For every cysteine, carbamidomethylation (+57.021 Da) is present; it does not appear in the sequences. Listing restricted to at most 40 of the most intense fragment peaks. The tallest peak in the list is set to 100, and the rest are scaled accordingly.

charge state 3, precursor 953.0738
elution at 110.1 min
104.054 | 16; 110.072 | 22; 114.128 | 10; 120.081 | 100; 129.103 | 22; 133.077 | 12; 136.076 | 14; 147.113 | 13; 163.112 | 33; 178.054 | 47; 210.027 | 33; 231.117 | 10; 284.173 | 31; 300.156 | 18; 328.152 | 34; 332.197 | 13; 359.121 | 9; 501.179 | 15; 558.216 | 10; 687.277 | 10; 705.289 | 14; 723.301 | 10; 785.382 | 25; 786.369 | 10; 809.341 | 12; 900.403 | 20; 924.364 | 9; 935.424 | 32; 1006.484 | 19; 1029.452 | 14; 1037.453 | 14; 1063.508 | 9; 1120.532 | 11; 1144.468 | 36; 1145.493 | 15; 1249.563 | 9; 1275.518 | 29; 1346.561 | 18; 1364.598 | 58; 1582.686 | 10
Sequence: (ac)-ADVLDLHEAGGEDFAMDEDGDESIHK
Estimated probability: 99%
Alternative assignments: none close
Chemical formula: C119H177N31O49S
Calculated monoisotopic mass: 2856.2032 Da
Mass error: -1.3 ppm
Share of listed intensity explained: 62%
Backbone bonds with an ion: 14 of 25
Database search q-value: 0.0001
From protein: RNA-binding protein 8A (RBM8A, Q9Y5S9)
Position in protein: 2-27
Species: Homo sapiens
Precursor neutral mass: 2856.200 Da
Annotated peaks:
120.08	Imm-F
1364.60	b13
1144.47	y10
328.15	b3
284.17	y2
1275.52	y11
785.38	y7
129.10	y1-H2O
110.07	Imm-H
900.40	y8
1006.48	b9
1346.56	y12
300.16	a3
104.05	Imm-M
1029.45	y9
147.11	y1
1120.53	b11
1582.69	b15
1249.56	b12
359.12	GGED internal
1063.51	b10

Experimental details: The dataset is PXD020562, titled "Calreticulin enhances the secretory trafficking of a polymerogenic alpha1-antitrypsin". Derived from Homo sapiens. Sample details: strain: Huh7.5; material: hepatoma cells; treatment: transfected with eYFP-ATZ; extract: GFP-Trap pull-down of eYFP-ATZ. For digestion, trypsin was used. Peptides were fragmented with HCD.